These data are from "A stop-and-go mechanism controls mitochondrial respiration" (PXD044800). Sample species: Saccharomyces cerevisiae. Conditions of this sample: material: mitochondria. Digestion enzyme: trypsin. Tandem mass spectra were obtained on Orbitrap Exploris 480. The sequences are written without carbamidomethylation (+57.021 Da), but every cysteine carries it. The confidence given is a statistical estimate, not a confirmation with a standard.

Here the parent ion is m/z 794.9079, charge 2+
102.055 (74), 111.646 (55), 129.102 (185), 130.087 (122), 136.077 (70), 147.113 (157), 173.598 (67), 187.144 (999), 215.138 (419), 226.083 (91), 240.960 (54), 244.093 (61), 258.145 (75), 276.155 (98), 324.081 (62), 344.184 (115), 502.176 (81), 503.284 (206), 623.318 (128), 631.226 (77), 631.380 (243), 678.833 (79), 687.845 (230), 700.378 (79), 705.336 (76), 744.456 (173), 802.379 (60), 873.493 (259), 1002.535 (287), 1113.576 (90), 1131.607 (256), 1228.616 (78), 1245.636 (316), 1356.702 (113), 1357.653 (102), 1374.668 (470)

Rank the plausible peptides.
1) TLENEEEIKNLEK: 99%

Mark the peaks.
imm. E = 102.055; y1-H2O = 129.102; y1-NH3 = 130.087; y1 = 147.113; a2 = 187.144; b2 = 215.138; internal EN-H2O = 226.083; internal EN = 244.093; y2-H2O = 258.145; y2 = 276.155; b3 = 344.184; internal ENEE = 502.176; y4 = 503.284; y10^2 = 623.318; y5 = 631.380; y11-H2O^2 = 678.833; y11^2 = 687.845; y6 = 744.456; y7 = 873.493; y8 = 1002.535; y9-H2O = 1113.576; y9 = 1131.607; y10-NH3 = 1228.616; y10 = 1245.636; y11-NH3 = 1357.653; y11 = 1374.668

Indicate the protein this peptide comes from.
Respiratory supercomplex factor 1, mitochondrial (RCF1, Q03713), residues 135 to 147.